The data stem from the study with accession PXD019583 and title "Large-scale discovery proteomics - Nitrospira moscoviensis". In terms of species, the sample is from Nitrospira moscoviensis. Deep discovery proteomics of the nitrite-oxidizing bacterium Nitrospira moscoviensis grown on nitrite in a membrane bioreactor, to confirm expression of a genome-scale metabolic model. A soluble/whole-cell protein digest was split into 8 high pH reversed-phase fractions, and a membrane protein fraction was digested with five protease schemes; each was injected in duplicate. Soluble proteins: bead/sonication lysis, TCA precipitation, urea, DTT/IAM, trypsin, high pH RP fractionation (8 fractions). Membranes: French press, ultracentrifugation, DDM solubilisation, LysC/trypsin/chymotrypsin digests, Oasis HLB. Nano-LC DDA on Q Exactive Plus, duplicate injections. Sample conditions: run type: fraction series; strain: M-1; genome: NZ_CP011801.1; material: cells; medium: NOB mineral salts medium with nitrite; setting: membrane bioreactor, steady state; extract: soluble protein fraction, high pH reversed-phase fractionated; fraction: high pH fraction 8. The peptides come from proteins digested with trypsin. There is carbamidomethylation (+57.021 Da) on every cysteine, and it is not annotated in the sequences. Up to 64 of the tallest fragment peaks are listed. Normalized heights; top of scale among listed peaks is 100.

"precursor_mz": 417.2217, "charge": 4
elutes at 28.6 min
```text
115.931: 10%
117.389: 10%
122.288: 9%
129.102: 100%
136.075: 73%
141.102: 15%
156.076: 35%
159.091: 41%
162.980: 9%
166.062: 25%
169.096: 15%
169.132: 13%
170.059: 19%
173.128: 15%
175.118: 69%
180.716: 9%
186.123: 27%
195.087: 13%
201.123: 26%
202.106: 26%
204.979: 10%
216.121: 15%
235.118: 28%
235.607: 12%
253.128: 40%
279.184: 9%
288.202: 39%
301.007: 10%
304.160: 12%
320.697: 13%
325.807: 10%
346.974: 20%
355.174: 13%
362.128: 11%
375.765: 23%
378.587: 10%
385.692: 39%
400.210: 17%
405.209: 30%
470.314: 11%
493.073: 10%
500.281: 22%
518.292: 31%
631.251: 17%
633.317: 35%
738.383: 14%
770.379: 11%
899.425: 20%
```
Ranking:
#1 GKKPAWVEHDLTER (0.99)
PTMs: none | Matched intensity: 33% | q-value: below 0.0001 | Observed mass: 1664.858 Da | Residues the ladder does not order: G1-K2, K3-V7
Annotation:
| m/z | ion |
|---|---|
| 159.091 | immonium W |
| 169.096 | b2-NH3 |
| 175.118 | y1 |
| 186.123 | b2 |
| 304.160 | y2 |
| 355.174 | internal PAW |
| 385.692 | y6 2+ |
| 405.209 | y3 |
| 500.281 | y4-H2O |
| 518.292 | y4 |
| 633.317 | y5 |
| 770.379 | y6 |
| 899.425 | y7 |